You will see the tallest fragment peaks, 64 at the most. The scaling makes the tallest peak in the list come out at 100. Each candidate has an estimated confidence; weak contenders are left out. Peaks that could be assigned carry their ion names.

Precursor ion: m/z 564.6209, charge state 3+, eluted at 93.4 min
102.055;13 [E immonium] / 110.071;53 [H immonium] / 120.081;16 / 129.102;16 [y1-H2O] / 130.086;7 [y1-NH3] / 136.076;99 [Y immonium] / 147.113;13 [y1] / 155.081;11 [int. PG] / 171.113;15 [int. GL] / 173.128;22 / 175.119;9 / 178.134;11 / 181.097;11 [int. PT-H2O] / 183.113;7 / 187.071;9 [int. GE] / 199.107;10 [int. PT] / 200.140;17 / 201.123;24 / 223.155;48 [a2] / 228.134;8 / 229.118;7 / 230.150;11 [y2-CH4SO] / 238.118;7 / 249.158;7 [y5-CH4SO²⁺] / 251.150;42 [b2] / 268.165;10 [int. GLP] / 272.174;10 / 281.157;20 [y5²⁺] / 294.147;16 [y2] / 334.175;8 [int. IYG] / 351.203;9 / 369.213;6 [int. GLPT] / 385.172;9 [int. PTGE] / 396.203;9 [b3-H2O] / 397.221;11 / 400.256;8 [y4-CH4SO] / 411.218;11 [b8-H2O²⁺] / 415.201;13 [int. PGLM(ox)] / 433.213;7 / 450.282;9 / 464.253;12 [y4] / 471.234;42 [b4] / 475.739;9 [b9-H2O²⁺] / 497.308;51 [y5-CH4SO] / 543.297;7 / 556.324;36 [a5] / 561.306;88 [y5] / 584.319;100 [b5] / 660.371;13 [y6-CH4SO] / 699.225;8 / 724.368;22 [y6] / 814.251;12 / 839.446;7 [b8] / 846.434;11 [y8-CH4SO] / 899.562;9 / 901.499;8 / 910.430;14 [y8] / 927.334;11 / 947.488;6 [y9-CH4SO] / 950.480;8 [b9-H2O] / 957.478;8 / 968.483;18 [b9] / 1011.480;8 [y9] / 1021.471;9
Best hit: HIYGLPTGEYPGLM(ox)K (confidence 99%)
PTMs: oxidation on M14
Calculated monoisotopic mass: 1690.8389 Da
Backbone bonds with an ion: 11 of 14
Taxon: Homo sapiens
Stretches of unproven order: H1-I2, Y3-G4, G12-L13

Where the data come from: The specimen is from Homo sapiens. Conditions of this sample: method: Q Exactive, LC-MS/MS. MS2 fragmentation method: HCD.